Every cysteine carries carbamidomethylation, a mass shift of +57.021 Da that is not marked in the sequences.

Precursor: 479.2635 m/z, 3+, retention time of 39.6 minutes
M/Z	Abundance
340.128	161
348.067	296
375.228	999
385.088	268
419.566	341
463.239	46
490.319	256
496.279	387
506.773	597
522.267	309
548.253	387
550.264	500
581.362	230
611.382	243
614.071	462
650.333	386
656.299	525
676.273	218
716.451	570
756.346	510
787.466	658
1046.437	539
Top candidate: SDHPIVADIILDK (90%)
Formula: C64H106N16O21; Precursor error: -2.2 ppm; Backbone bonds with an ion: 4 of 12; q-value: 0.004
Matched peaks: 340.128 [b3], 375.228 [y3], 496.279 [internal-PIVAD], 522.267 [a5], 550.264 [b5], 787.466 [y7]

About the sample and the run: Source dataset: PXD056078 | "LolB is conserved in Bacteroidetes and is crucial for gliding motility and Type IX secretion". Derived from Flavobacterium johnsoniae. Digest: trypsin. MS used: timsTOF Pro.